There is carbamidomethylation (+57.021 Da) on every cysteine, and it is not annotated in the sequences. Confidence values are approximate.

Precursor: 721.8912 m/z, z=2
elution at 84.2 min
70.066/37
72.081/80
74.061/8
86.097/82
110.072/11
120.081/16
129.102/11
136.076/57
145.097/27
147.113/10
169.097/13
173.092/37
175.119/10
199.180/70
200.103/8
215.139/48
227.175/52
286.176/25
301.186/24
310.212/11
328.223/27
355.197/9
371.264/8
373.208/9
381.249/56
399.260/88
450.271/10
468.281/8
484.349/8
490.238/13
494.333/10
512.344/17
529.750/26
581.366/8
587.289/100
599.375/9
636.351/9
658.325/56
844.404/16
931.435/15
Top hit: LITAISWAPNSNR - near certain, 99%
Chemical formula: C64H103N19O19
Precursor mass error: +0.1 ppm
Explained intensity: 76%
Bond coverage: 9 of 12
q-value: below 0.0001
Source protein: Actin-related protein 2/3 complex subunit (CNAG_05878, J9VNY7)
Position in protein: 57-69
Interpreted peaks:
| m/z | ion |
|---|---|
| 175.12 | y1 |
| 490.24 | y4 |
| 587.29 | y5 |
| 658.33 | y6 |
| 844.40 | y7 |
| 931.44 | y8 |
| 227.18 | b2 |
| 328.22 | b3 |
| 399.26 | b4 |
| 512.34 | b5 |
| 599.38 | b6 |
| 310.21 | b3-H2O |
| 381.25 | b4-H2O |
| 494.33 | b5-H2O |
| 581.37 | b6-H2O |
| 199.18 | a2 |
| 371.26 | a4 |
| 484.35 | a5 |
| 145.10 | int TA-CO |
| 169.10 | int AP |
| 173.09 | int TA |
| 215.14 | int IT |
| 286.18 | int ITA |
| 373.21 | int TAIS |
| 70.07 | imm(P) |
| 74.06 | imm(T) |
| 86.10 | imm(L/I) |

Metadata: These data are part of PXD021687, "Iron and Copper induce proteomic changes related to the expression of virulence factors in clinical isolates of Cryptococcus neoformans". Species: Cryptococcus neoformans VNI. enzyme=trypsin. The peptides were measured on Q Exactive HF.